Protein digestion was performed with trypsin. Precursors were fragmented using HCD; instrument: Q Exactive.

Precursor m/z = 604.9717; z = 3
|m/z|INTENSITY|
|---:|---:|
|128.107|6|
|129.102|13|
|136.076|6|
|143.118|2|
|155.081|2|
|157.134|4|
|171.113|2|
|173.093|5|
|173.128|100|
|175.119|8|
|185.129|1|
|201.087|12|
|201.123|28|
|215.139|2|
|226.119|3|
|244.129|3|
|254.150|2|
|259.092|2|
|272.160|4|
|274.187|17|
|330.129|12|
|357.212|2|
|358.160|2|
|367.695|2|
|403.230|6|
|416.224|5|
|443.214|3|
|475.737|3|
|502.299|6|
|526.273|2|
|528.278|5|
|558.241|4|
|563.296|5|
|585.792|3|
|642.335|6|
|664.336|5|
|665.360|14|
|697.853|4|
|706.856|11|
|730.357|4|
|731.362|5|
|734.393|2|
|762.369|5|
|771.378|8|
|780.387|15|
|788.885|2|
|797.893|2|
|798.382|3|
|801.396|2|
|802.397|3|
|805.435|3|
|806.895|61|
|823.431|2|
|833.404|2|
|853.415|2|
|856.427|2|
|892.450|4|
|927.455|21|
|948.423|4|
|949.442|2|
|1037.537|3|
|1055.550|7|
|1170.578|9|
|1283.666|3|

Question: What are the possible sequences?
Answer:
* TVAEELDKFDYVEVR	almost certain, 99%

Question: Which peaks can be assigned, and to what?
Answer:
mz,ion
175.12,y1
274.19,y2
403.23,y3
502.30,y4
665.36,y5
780.39,y6
927.46,y7
1055.55,y8
528.28,y8++
1170.58,y9
585.79,y9++
1283.67,y10
642.34,y10++
706.86,y11++
771.38,y12++
806.90,y13++
856.43,y14++
201.12,b2
272.16,b3
1037.54,y8-H2O
697.85,y11-H2O++
797.89,y13-H2O++
798.38,y13-NH3++
254.15,b3-H2O
173.13,a2
143.12,internal VA-CO
171.11,internal VA
173.09,internal AE-CO
201.09,internal AE
244.13,internal DK
259.09,internal EE
330.13,internal AEE
357.21,internal LDK
358.16,internal ELD
443.21,internal AEEL
136.08,immonium Y

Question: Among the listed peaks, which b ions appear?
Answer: b2 and b3.

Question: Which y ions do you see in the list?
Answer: y1, y2, y3, y4, y5, y6, y7, y8, y9, y10, y11, y12, y13 and y14.

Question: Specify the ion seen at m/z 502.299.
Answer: It is y4 at m/z 502.299: the last 4 residues (VEVR), charge 1+.